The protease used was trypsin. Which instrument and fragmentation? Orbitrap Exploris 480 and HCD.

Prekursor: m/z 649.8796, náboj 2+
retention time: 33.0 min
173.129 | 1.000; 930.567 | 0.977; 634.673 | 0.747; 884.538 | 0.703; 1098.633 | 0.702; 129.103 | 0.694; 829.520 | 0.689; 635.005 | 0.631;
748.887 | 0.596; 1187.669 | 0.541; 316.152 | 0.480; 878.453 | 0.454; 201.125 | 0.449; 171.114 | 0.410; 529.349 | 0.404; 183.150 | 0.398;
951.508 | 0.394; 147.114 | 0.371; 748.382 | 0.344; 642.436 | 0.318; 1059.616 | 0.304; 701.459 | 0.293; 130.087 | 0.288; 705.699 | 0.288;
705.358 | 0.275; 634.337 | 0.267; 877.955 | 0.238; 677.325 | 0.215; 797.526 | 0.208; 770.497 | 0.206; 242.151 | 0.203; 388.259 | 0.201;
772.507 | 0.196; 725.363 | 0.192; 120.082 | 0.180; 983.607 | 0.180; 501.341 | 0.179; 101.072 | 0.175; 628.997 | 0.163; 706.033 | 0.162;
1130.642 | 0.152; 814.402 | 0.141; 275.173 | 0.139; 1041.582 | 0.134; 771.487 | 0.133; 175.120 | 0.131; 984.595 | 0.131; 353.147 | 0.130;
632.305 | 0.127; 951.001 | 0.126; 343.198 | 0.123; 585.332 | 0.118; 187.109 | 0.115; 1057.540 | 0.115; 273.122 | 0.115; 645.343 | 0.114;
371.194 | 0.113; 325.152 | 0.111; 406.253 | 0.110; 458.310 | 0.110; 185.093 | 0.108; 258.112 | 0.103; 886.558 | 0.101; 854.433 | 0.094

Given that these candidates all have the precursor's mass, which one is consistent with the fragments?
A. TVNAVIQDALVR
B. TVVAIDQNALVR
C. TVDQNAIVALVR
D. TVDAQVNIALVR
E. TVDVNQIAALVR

Option: E; peptide: TVDVNQIAALVR.

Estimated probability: 0.99
Matched peaks: 101.072 = Q immonium, 173.129 = a2, 175.120 = y1, 201.125 = b2, 316.152 = b3, 458.310 = y4, 529.349 = y5, 642.436 = y6, 770.497 = y7, 884.538 = y8, 983.607 = y9, 1098.633 = y10